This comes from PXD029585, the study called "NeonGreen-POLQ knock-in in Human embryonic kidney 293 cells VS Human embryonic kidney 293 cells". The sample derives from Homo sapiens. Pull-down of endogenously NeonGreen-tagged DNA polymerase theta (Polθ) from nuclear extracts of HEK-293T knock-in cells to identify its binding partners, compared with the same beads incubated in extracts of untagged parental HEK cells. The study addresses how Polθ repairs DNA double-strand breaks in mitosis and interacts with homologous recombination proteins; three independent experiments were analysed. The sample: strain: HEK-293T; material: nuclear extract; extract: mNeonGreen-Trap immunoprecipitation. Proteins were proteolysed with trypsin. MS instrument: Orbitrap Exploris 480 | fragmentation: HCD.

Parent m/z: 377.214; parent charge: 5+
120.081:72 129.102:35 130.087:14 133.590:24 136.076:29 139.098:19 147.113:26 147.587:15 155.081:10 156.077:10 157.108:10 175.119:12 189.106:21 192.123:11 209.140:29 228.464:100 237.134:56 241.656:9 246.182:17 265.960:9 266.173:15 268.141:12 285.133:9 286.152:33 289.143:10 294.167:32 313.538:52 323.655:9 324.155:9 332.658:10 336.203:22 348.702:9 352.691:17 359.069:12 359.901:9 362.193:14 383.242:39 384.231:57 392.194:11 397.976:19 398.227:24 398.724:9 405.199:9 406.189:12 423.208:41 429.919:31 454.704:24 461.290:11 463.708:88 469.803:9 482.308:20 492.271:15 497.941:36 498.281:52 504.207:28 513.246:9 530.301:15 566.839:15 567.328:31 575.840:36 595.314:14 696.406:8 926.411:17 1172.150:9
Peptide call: RHPGFHPDLLRRPGAR [0.90]
Intensity explained: 33%
Bond coverage: 6 of 15
Observed mass: 1881.034 Da
Stretches of unproven order: R1-H2, G4-F5, P7-D8, L9-A15
Annotation: 120.081 imm. F, 147.587 b2²⁺, 157.108 y1-H2O, 175.119 y1, 266.173 a2, 286.152 y3-NH3, 294.167 b2, 313.538 y8³⁺, 384.231 y10³⁺, 429.919 y11³⁺, 461.290 y8-NH3²⁺, 469.803 y8²⁺, 497.941 y13³⁺, 530.301 y14³⁺, 566.839 y10-H2O²⁺, 567.328 y10-NH3²⁺, 575.840 y10²⁺, 595.314 b5